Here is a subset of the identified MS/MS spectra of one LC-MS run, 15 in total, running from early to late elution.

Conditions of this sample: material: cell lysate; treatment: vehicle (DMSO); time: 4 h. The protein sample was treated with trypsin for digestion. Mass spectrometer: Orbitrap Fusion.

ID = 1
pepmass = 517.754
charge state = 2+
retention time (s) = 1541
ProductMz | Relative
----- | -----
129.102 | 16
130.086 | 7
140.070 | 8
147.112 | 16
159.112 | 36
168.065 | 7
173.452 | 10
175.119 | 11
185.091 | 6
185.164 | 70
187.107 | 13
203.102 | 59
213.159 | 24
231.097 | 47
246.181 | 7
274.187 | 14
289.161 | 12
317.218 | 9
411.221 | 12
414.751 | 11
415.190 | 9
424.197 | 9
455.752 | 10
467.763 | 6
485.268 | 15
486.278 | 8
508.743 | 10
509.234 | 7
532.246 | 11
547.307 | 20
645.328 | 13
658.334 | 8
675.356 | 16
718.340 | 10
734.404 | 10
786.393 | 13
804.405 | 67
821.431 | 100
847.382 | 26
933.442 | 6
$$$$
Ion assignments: 147.112 y(1) +K, 246.181 y(2) +V, 317.218 y(3) +A, 547.307 y(5) +TE, 804.405 y(7) +EQ, 933.442 y(8) +E, 231.097 b(2) +TE, 129.102 y(1)-H2O, 130.086 y(1)-NH3, 658.334 y(6)-NH3, 786.393 y(7)-H2O, 203.102 a(2), 508.743 precursor-H2O++, 509.234 precursor-NH3++
Suggested sequence: TEEQTEAVK [0.99]
Modifications: none
Molecular formula: C42H71N11O19
Explained intensity: 38%
Observed mass: 1033.493 Da

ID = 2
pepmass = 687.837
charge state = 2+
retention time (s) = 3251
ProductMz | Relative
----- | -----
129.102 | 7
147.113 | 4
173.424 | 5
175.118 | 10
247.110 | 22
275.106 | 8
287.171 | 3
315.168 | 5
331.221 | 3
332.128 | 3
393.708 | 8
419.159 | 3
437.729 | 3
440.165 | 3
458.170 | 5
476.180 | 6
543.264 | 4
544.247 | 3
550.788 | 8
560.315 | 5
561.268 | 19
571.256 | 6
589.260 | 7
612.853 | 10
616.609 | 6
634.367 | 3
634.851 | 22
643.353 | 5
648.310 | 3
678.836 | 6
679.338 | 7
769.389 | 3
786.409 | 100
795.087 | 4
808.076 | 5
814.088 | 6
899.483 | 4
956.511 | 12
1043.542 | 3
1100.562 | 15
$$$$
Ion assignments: 175.118 y(1) +R, 560.315 y(4) +EQK, 786.409 y(6) +PE, 393.708 y(6)++, 899.483 y(7) +I, 956.511 y(8) +G, 1043.542 y(9) +S, 1100.562 y(10) +G, 550.788 y(10)++, 275.106 b(2) +C[+58.0055]L, 332.128 b(3) +G, 419.159 b(4) +S, 476.180 b(5) +G, 589.260 b(6) +I, 769.389 y(6)-NH3, 458.170 b(5)-H2O, 571.256 b(6)-H2O, 247.110 a(2), 561.268 a(6), 678.836 precursor-H2O++, 315.168 LGSG internal, 679.338 precursor-H2O++ iso1
Suggested sequence: C[+58.0055]LGSGIPEEQKR [0.90]
Observed mass: 1373.659 Da

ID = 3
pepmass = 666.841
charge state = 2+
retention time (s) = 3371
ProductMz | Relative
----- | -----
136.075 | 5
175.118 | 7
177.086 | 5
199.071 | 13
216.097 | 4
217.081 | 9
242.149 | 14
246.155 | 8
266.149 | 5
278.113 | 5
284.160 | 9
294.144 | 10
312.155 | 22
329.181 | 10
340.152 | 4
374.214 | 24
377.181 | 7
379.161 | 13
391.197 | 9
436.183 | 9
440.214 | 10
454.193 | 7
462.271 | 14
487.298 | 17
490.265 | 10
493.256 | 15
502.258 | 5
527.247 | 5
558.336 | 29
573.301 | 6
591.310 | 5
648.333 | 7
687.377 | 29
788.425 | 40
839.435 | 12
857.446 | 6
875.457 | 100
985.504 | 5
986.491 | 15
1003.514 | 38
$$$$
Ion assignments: 175.118 y(1) +R, 246.155 y(2) +A, 374.214 y(3) +Q, 487.298 y(4) +I, 558.336 y(5) +A, 687.377 y(6) +E, 788.425 y(7) +T, 875.457 y(8) +S, 1003.514 y(9) +Q, 502.258 y(9)++, 217.081 b(2) +ES, 857.446 y(8)-H2O, 985.504 y(9)-H2O, 986.491 y(9)-NH3, 493.256 y(9)-H2O++, 199.071 b(2)-H2O, 312.155 b(3)-H2O, 440.214 b(4)-H2O, 527.247 b(5)-H2O, 216.097 QS internal, 242.149 IQ internal, 329.181 SIQ internal
Suggested sequence: ESIQSTEAIQAR [0.99]
Modifications: none
Molecular formula: C54H93N17O22
Explained intensity: 75%
Observed mass: 1331.667 Da

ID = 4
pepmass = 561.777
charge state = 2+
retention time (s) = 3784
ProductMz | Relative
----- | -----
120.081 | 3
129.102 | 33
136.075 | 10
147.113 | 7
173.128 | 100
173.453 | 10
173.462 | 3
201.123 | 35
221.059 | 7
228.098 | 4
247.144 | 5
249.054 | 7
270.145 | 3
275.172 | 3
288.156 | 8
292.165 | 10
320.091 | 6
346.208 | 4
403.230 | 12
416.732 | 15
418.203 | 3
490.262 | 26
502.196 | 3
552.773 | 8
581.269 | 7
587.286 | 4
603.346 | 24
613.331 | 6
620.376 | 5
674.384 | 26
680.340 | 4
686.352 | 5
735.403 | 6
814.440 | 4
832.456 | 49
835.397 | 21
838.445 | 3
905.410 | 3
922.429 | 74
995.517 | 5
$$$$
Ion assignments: 147.113 y(1) +K, 275.172 y(2) +Q, 346.208 y(3) +A, 403.230 y(4) +G, 490.262 y(5) +S, 603.346 y(6) +L, 674.384 y(7) +A, 835.397 y(8) +C[+58.0055], 418.203 y(8)++, 922.429 y(9) +S, 201.123 b(2) +SL, 288.156 b(3) +S, 129.102 y(1)-H2O, 905.410 y(9)-NH3, 270.145 b(3)-H2O, 502.196 b(5)-H2O, 173.128 a(2), 552.773 precursor-H2O++, 221.059 SC[+58.0055]-CO internal, 249.054 SC[+58.0055] internal, 320.091 SC[+58.0055]A internal
Suggested sequence: SLSC[+58.0055]ALSGAQK [0.90]
Observed mass: 1121.539 Da

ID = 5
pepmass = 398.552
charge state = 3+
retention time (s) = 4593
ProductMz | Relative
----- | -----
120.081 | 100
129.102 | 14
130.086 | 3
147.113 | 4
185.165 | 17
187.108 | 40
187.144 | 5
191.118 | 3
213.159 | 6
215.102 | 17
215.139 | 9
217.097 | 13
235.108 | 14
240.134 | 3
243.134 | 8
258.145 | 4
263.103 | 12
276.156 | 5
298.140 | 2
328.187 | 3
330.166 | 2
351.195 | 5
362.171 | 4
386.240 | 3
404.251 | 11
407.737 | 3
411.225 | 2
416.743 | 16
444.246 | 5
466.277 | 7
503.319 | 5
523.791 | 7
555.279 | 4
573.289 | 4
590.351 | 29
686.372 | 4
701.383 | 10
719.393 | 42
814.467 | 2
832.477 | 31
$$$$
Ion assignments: 147.113 y(1) +K, 276.156 y(2) +E, 404.251 y(3) +K, 503.319 y(4) +V, 590.351 y(5) +S, 719.393 y(6) +E, 832.477 y(7) +L, 416.743 y(7)++, 466.277 y(8)++ +V, 523.791 y(9)++ +D, 263.103 b(2) +FD, 362.171 b(3) +V, 129.102 y(1)-H2O, 130.086 y(1)-NH3, 258.145 y(2)-H2O, 386.240 y(3)-H2O, 701.383 y(6)-H2O, 351.195 y(6)-H2O++, 814.467 y(7)-H2O, 407.737 y(7)-H2O++, 235.108 a(2), 185.165 VL-CO internal, 187.108 SV internal, 213.159 VL internal, 215.102 DV internal, 215.139 LE-CO internal, 243.134 LE internal, 328.187 DVL internal, 330.166 LES internal, 444.246 ESVK internal, 120.081 imm(F)
Suggested sequence: FDVLESVKEK [0.99]
Modifications: none
Molecular formula: C54H88N12O18
Explained intensity: 92%
Observed mass: 1192.634 Da

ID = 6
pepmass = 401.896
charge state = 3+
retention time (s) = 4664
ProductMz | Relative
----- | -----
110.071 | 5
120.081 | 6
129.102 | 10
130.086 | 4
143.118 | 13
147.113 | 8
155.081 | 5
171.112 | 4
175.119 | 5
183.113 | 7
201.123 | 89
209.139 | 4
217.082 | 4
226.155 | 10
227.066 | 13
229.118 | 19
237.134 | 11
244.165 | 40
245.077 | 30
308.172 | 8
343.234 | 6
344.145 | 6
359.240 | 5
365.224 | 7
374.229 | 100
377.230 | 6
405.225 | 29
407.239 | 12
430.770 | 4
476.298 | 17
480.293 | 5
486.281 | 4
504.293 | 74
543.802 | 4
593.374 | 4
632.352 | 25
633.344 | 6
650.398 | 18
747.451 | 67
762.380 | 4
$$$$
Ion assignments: 147.113 y(1) +K, 244.165 y(2) +P, 343.234 y(3) +V, 480.293 y(4) +H, 593.374 y(5) +L, 650.398 y(6) +G, 747.451 y(7) +P, 374.229 y(7)++, 430.770 y(8)++ +L, 229.118 b(2) +VE, 344.145 b(3) +D, 129.102 y(1)-H2O, 130.086 y(1)-NH3, 226.155 y(2)-H2O, 543.802 y(10)-H2O++, 201.123 a(2), 143.118 GL-CO internal, 155.081 PG internal, 171.112 GL internal, 209.139 HV-CO internal, 217.082 ED-CO internal, 227.066 ED-H2O internal, 237.134 HV internal, 245.077 ED internal, 308.172 GLH internal, 405.225 PGLH internal, 407.239 GLHV internal, 504.293 PGLHV internal, 110.071 imm(H)
Suggested sequence: VEDLPGLHVPK [0.99]
Modifications: none
Molecular formula: C55H90N14O16
Explained intensity: 87%
Observed mass: 1202.666 Da

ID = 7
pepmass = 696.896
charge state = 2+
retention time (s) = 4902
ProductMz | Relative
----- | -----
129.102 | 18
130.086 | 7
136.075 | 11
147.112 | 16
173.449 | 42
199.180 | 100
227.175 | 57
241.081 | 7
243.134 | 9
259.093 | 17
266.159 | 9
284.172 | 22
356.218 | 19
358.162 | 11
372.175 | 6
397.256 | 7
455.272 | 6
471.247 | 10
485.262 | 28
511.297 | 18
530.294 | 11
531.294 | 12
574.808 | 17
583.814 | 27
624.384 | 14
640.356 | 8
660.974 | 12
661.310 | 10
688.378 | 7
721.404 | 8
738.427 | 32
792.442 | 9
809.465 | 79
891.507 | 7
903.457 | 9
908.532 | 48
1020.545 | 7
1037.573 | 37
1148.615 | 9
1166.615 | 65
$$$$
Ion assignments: 147.112 y(1) +K, 284.172 y(2) +H, 397.256 y(3) +I, 511.297 y(4) +N, 624.384 y(5) +L, 738.427 y(6) +N, 809.465 y(7) +A, 908.532 y(8) +V, 1037.573 y(9) +E, 1166.615 y(10) +E, 583.814 y(10)++, 640.356 y(11)++ +I, 227.175 b(2) +LI, 356.218 b(3) +E, 485.262 b(4) +E, 129.102 y(1)-H2O, 130.086 y(1)-NH3, 266.159 y(2)-H2O, 721.404 y(6)-NH3, 792.442 y(7)-NH3, 891.507 y(8)-NH3, 1020.545 y(9)-NH3, 1148.615 y(10)-H2O, 574.808 y(10)-H2O++, 199.180 a(2), 688.378 precursor-NH3++, 241.081 EE-H2O internal, 243.134 IE internal, 259.093 EE internal, 358.162 EEV internal, 372.175 IEE internal, 471.247 IEEV internal
Suggested sequence: LIEEVANLNIHK [0.99]
Modifications: none
Molecular formula: C62H105N17O19
Explained intensity: 87%
Observed mass: 1391.777 Da

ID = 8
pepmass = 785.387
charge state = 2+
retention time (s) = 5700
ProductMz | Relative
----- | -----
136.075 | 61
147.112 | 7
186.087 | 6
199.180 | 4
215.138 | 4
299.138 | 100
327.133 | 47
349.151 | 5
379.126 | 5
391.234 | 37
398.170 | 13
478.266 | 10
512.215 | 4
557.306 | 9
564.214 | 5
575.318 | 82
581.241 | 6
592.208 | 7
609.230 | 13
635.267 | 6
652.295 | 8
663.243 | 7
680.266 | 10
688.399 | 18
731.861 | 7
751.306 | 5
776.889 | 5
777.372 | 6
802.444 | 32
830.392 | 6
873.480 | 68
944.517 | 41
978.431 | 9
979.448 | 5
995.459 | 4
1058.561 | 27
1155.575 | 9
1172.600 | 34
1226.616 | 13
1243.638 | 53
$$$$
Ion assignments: 147.112 y(1) +K, 391.234 y(3) +PF, 478.266 y(4) +S, 575.318 y(5) +P, 688.399 y(6) +L, 802.444 y(7) +N, 873.480 y(8) +A, 944.517 y(9) +A, 1058.561 y(10) +N, 1172.600 y(11) +N, 1243.638 y(12) +A, 327.133 b(2) +YY, 398.170 b(3) +A, 512.215 b(4) +N, 995.459 b(9), 557.306 y(5)-H2O, 1155.575 y(11)-NH3, 1226.616 y(12)-NH3, 609.230 b(5)-NH3, 680.266 b(6)-NH3, 751.306 b(7)-NH3, 978.431 b(9)-NH3, 299.138 a(2), 186.087 AN internal, 349.151 YAN internal, 136.075 imm(Y)
Suggested sequence: YYANNAANLPSPFK [0.99]
Modifications: none
Molecular formula: C73H104N18O21
Explained intensity: 90%
Observed mass: 1568.759 Da

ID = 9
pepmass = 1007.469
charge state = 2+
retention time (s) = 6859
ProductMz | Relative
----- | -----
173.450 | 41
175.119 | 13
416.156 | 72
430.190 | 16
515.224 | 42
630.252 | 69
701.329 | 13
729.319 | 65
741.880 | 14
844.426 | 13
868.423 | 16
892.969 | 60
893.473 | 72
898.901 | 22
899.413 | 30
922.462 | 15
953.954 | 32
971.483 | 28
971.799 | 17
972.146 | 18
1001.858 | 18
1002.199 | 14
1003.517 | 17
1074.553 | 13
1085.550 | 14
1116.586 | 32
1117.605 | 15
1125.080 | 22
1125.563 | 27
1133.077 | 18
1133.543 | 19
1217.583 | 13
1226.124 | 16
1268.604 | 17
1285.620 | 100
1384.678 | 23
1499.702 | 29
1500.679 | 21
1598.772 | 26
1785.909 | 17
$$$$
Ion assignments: 1285.620 y(11), 1384.678 y(12) +V, 1499.702 y(13) +D, 1598.772 y(14) +V, 868.423 y(15)++ +H, 416.156 b(3) +DYH, 515.224 b(4) +V, 630.252 b(5) +D, 729.319 b(6) +V, 1268.604 y(11)-NH3
Suggested sequence: DYHVDVPFANNEGFYVK [0.90]
Modifications: none
Molecular formula: C94H128N22O28
Explained intensity: 40%
Observed mass: 2012.923 Da

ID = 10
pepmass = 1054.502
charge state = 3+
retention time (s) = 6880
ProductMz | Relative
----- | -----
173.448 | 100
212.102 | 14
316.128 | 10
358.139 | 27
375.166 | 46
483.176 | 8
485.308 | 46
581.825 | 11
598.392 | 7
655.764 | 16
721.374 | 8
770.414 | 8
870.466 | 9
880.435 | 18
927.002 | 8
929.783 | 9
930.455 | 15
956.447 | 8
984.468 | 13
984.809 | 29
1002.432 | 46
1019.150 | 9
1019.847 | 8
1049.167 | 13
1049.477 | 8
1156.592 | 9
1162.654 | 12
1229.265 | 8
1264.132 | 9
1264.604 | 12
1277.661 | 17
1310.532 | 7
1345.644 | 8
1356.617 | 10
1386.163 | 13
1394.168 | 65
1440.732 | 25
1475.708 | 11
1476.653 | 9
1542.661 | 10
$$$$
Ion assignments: 485.308 y(5), 598.392 y(6) +L, 1162.654 y(11), 581.825 y(11)++, 1277.661 y(12) +D, 1440.732 y(13) +Y, 770.414 y(14)++ +V, 1264.132 y(23)++, 1345.644 y(24)++ +Y, 1394.168 y(25)++ +P, 929.783 y(25)+++, 1475.708 y(26)++ +Y, 212.102 b(2) +NP, 375.166 b(3) +Y, 1310.532 b(11), 358.139 b(3)-NH3, 1476.653 b(13)-H2O
Suggested sequence: NPYPYSESDQEIAQVYDGDTYKLPGIAK [0.90]
Modifications: none
Molecular formula: C142H209N33O49
Explained intensity: 46%
Observed mass: 3160.484 Da

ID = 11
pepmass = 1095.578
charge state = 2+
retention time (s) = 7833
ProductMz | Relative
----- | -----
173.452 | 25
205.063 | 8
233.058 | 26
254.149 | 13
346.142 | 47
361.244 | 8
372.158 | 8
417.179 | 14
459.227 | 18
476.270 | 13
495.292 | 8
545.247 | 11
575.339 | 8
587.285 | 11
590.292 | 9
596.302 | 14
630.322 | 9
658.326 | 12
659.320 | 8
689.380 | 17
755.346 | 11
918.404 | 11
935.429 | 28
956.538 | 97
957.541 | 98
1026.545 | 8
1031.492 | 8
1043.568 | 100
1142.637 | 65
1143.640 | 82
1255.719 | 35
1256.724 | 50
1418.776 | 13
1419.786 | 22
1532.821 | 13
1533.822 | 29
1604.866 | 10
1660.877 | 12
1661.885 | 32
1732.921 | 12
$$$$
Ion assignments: 361.244 y(3) +TIK, 476.270 y(4) +D, 575.339 y(5) +V, 689.380 y(6) +N, 956.538 y(9) +PGL, 1043.568 y(10) +S, 1142.637 y(11) +V, 1255.719 y(12) +I, 1418.776 y(13) +Y, 1532.821 y(14) +N, 1660.877 y(16) +GA, 233.058 b(2) +AC[+58.0055], 346.142 b(3) +I, 459.227 b(4) +L, 587.285 b(6) +AG, 658.326 b(7) +A, 935.429 b(9) +NY, 1026.545 y(10)-NH3, 755.346 b(8)-NH3, 918.404 b(9)-NH3, 1031.492 b(10)-NH3, 205.063 a(2), 630.322 a(7), 596.302 PGLNVD internal, 957.541 y(9) iso1, 1143.640 y(11) iso1, 1256.724 y(12) iso1, 1419.786 y(13) iso1
Suggested sequence: AC[+58.0055]ILAGANYIVSPGLNVDTIK [0.90]
Observed mass: 2189.141 Da

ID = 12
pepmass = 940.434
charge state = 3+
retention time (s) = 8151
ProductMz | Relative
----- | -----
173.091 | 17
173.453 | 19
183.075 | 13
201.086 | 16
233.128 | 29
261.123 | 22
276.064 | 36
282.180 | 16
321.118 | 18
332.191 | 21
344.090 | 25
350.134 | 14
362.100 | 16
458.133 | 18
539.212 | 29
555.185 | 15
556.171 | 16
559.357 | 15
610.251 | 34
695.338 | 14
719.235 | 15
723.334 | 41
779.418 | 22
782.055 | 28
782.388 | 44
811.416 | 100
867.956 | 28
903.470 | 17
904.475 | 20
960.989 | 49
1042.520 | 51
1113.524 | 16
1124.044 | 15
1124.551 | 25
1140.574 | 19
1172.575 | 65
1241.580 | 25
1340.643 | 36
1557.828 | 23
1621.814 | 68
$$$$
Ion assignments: 332.191 y(3) +NAK, 559.357 y(5) +KV, 1113.524 y(9), 1241.580 y(10) +Q, 1340.643 y(11) +V, 1621.814 y(14) +PAI, 811.416 y(14)++, 867.956 y(15)++ +L, 903.470 y(16)++ +A, 960.989 y(17)++ +D, 1042.520 y(18)++ +Y, 1124.044 y(19)++ +Y, 1172.575 y(20)++ +P, 201.086 b(2) +EA, 362.100 b(3) +C[+58.0055], 1557.828 y(14)-CH4SO, 779.418 y(14)-CH4SO++, 1140.574 y(20)-CH4SO++, 183.075 b(2)-H2O, 344.090 b(3)-H2O, 458.133 b(4)-H2O, 555.185 b(5)-H2O, 556.171 b(5)-NH3, 719.235 b(6)-NH3, 173.091 a(2), 233.128 PY-CO internal, 261.123 PY internal, 276.064 C[+58.0055]N internal, 282.180 ALP internal, 350.134 YDA internal, 539.212 PYYD internal, 610.251 PYYDA internal, 723.334 PYYDAL internal, 1124.551 y(19)++ iso1
Suggested sequence: EAC[+58.0055]NPYYDALPAIVQEYM[+15.9949]DKVNAK [0.90]
Observed mass: 2818.280 Da

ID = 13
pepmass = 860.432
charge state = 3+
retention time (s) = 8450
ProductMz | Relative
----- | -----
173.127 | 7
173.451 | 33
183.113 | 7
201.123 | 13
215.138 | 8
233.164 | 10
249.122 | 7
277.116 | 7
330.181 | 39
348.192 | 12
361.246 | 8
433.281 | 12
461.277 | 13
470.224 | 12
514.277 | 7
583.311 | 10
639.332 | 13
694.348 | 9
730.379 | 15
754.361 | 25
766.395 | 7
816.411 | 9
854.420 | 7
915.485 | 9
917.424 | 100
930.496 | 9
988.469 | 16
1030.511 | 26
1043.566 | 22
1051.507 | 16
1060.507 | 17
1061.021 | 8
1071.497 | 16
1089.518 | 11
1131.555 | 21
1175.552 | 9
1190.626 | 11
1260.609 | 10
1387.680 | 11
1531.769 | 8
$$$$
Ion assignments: 361.246 y(3) +TLK, 639.332 y(5) +YD, 754.361 y(6) +D, 917.424 y(7) +Y, 1030.511 y(8) +I, 1131.555 y(9) +T, 1260.609 y(10) +E, 201.123 b(2) +VT, 348.192 b(3) +F, 461.277 b(4) +L, 930.496 b(8), 1043.566 b(9) +I, 1190.626 b(10) +F, 816.411 y(13)-H2O++, 1051.507 y(17)-NH3++, 183.113 b(2)-H2O, 330.181 b(3)-H2O, 1531.769 b(13)-H2O, 766.395 b(13)-H2O++, 173.127 a(2), 433.281 a(4), 854.420 precursor-H2O+++, 215.138 TI internal, 249.122 TF internal, 277.116 FE internal, 470.224 PDKE internal, 583.311 PDKEI internal, 730.379 PDKEIF internal
Suggested sequence: VTFLPDKEIFEETIYDYDTLK [0.99]
Modifications: none
Molecular formula: C121H179N23O39
Explained intensity: 74%
Observed mass: 2578.274 Da

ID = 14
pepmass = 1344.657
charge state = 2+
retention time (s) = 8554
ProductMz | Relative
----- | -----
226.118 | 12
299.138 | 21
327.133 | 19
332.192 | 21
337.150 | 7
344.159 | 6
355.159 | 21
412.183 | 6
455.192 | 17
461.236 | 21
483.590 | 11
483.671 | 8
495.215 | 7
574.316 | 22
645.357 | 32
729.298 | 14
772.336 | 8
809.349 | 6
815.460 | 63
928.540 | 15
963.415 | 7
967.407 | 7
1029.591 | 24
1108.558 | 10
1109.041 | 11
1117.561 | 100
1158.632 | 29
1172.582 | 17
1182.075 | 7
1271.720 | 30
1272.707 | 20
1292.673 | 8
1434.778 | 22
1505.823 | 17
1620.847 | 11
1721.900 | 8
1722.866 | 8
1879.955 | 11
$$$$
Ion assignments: 332.192 y(4), 461.236 y(5) +E, 574.316 y(6) +I, 645.357 y(7) +A, 815.460 y(9) +GL, 928.540 y(10) +I, 1029.591 y(11) +T, 1158.632 y(12) +E, 1271.720 y(13) +L, 1434.778 y(14) +Y, 1505.823 y(15) +A, 1620.847 y(16) +D, 1721.900 y(17) +T, 1879.955 y(19) +GT, 1117.561 y(22)++ +PQE, 327.133 b(2) +YY, 455.192 b(3) +Q, 809.349 b(6) +PQE, 967.407 b(8) +GT, 1108.558 y(22)-H2O++, 1109.041 y(22)-NH3++, 1172.582 y(23)-H2O++, 299.138 a(2), 226.118 QP internal, 337.150 PQE-H2O internal, 355.159 PQE internal, 412.183 PQEG internal
Suggested sequence: YYQPQEGTTDAYLETIGLAIEGGAK [0.99]
Modifications: none
Molecular formula: C120H182N28O42
Explained intensity: 85%
Observed mass: 2687.299 Da

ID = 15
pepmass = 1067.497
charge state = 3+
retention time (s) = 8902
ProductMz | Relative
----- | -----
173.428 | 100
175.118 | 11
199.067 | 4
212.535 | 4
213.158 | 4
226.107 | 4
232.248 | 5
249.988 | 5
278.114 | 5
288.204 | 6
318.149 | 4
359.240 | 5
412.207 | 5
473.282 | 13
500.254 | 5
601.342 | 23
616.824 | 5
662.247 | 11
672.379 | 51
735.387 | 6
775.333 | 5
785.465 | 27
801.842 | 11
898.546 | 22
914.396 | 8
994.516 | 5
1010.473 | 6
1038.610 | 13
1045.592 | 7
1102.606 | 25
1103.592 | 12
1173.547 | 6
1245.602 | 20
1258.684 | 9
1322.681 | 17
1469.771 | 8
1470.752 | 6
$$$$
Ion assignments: 175.118 y(1) +R, 288.204 y(2) +I, 359.240 y(3) +A, 473.282 y(4) +N, 601.342 y(5) +Q, 672.379 y(6) +A, 785.465 y(7) +L, 898.546 y(8) +L, 1045.592 y(9) +M[Oxidation], 1102.606 y(10) +G, 1322.681 y(12) +GY, 1469.771 y(13) +F, 735.387 y(13)++, 1173.547 b(11), 1038.610 y(10)-CH4SO, 1258.684 y(12)-CH4SO, 278.114 GYG internal, 318.149 GM[Oxidation]L internal
Suggested sequence: GQGPAWDNSLFEDNAEFGYGM[Oxidation]LLAQNAIR [0.90]
Modifications: oxidation on M21
Molecular formula: C141H206N38O46S
Explained intensity: 54%
Observed mass: 3199.469 Da